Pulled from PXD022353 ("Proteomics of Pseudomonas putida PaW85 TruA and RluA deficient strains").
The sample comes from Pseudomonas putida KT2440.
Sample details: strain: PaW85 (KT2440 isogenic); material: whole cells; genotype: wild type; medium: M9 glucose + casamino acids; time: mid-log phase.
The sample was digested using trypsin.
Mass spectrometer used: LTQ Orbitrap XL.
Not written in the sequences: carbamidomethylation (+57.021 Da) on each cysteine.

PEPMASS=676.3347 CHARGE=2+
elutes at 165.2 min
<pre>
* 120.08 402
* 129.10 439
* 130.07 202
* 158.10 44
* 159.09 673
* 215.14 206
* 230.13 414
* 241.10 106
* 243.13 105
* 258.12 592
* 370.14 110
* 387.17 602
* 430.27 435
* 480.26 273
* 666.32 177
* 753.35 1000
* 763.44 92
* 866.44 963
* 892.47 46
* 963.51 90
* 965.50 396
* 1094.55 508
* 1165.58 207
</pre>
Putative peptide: WAEVLSADAFSR, high, 99%
Modifications: none
Residues the ladder does not order: A7-D8, A9-R12
What each peak is: 120.08 F immonium; 159.09 W immonium; 230.13 a2; 258.12 b2; 387.17 b3; 480.26 y4; 666.32 y6; 753.35 y7; 866.44 y8; 965.50 y9; 1094.55 y10; 1165.58 y11